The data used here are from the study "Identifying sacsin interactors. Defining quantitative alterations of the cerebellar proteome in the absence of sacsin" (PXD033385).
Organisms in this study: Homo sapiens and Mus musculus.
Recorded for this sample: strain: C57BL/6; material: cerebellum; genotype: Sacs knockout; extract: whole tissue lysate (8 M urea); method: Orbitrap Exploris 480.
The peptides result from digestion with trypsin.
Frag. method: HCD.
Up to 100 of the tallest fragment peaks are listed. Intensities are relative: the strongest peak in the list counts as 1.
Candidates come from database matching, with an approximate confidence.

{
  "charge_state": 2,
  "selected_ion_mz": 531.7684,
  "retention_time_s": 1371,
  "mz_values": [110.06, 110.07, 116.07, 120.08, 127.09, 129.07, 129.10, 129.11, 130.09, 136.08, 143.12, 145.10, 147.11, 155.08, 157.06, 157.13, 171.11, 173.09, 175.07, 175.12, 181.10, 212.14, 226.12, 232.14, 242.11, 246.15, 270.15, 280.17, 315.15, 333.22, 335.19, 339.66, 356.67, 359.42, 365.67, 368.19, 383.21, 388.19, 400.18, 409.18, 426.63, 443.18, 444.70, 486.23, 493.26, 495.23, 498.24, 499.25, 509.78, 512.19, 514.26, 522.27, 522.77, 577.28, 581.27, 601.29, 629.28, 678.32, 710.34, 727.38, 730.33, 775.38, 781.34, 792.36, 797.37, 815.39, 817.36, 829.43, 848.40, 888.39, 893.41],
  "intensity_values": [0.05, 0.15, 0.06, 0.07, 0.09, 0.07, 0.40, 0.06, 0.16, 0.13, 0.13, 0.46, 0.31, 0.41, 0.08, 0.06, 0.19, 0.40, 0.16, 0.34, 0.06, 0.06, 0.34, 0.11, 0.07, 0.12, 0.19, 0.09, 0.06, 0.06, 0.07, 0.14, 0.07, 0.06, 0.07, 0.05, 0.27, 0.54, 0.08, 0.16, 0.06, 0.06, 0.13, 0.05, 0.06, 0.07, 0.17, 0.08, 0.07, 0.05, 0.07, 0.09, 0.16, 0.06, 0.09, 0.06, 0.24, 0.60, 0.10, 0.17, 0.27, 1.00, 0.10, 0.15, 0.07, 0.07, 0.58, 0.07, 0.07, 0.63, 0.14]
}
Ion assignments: 147.11 (y1 +K), 333.22 (y3 +SV), 577.28 (y5 +DE), 678.32 (y6 +T), 339.66 (y6++), 775.38 (y7 +P), 388.19 (y7++), 175.07 (b2 +SS), 601.29 (b6), 730.33 (b7 +E), 817.36 (b8 +S), 129.10 (y1-H2O), 130.09 (y1-NH3), 157.06 (b2-H2O), 270.15 (b3-H2O), 522.77 (parent-H2O++), 443.18 (internal-PTDE), 629.28 (internal-PTDESV)
Sequences that fit: {"SSLPTDESVK": "99%"}
PTMs: none
Theoretical neutral mass: 1061.5241 Da
Precursor error: -1.7 ppm
Explained intensity: 42%
Neutral mass: 1061.522 Da